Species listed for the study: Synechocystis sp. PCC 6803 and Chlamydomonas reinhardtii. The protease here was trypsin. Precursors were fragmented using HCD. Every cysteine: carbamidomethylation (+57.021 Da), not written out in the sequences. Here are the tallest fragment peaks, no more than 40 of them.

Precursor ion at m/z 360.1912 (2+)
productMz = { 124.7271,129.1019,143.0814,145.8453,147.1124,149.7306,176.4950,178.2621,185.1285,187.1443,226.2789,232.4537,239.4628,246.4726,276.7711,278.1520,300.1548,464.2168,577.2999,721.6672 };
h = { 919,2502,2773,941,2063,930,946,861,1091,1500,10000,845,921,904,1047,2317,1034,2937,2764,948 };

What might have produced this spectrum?
* AALADMK 95%

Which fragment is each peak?
464.2168 y4+ | 143.0814 b2+ | 577.2999 y5+ | 129.1019 y1-H2O+ | 278.1520 y2+ | 147.1124 y1+ | 300.1548 internal-LAD

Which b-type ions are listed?
b2.

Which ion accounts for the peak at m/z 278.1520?
m/z 278.1520 is due to y2+, that is, the last 2 residues (MK), charge 1+.

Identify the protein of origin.
Pre-mRNA-processing factor 19 (CHLRE_02g073650v5, A8I9S6, Chlamydomonas reinhardtii), residues 127 to 133.